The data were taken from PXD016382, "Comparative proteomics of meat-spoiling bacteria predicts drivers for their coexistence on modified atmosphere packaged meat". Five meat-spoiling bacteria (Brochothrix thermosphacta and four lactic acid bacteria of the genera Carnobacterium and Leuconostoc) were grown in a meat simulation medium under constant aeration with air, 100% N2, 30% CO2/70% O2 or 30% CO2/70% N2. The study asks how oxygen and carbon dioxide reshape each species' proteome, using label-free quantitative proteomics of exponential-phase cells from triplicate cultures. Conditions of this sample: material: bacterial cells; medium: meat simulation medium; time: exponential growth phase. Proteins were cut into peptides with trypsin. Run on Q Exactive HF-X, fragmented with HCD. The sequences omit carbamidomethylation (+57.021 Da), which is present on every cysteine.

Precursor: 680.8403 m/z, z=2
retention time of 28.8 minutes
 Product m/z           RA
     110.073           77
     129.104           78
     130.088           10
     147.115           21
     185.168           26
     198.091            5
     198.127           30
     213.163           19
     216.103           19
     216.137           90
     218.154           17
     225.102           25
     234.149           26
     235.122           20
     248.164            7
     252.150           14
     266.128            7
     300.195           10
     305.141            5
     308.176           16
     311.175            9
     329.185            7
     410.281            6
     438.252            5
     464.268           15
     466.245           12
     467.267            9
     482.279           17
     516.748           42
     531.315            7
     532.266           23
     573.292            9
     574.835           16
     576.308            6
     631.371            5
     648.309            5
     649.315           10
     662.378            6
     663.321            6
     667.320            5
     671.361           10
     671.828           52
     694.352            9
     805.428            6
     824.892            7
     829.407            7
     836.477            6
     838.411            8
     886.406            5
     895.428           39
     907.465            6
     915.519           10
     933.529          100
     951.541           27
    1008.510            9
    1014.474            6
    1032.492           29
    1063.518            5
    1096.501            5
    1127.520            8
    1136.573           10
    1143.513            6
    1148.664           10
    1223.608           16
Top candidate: NTLHGGSPSFESK [near certain, 99%]
Mods: none; Formula: C58H89N17O21; Monoisotopic mass: 1359.6419 Da; Bond coverage: 7 of 12; Protein's organism: Carnobacterium divergens; Order taken from the database: N1-T2, G6-S7, P8-E11
Explained peaks: [(110.073, "imm. H"), (129.104, "y(1)-H2O"), (130.088, "y(1)-NH3"), (147.115, "y(1)"), (198.091, "b(2)-H2O"), (216.103, "b(2)"), (216.137, "y(2)-H2O"), (234.149, "y(2)"), (308.176, "int(LHG)"), (311.175, "b(3)-H2O"), (329.185, "b(3)"), (438.252, "a(4)"), (466.245, "b(4)"), (516.748, "y(10)++"), (573.292, "y(11)++"), (649.315, "b(7)-H2O"), (667.320, "b(7)"), (671.828, "p-H2O++"), (694.352, "y(6)"), (838.411, "y(8)"), (895.428, "y(9)"), (1014.474, "y(10)-H2O"), (1032.492, "y(10)"), (1127.520, "b(11)")]